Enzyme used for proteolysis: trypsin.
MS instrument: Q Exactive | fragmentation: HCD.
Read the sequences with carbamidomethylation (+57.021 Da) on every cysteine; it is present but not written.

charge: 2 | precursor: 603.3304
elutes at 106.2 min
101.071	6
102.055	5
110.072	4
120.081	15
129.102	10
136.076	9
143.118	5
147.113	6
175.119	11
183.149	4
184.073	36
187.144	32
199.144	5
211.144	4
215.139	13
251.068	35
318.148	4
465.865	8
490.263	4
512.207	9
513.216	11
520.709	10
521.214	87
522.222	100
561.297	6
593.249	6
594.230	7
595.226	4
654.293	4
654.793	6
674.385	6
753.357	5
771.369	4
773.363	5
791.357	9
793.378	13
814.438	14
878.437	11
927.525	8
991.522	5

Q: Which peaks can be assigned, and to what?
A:
y(1) +R: 175.119
y(4) +SLD: 490.263
y(5) +A: 561.297
y(6) +L: 674.385
y(8) +GM[Oxidation]: 878.437
y(9) +I: 991.522
b(2) +TL: 215.139
y(8)-CH4SO: 814.438
y(9)-CH4SO: 927.525
a(2): 187.144

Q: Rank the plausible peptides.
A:
#1 TLIGM[Oxidation]LASLDR (99%)

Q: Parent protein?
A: Plastid lipid-associated protein/fibrillin conserved domain-containing protein (D9Q98_000216, A0A9D4Z1C5), residues 342 to 352.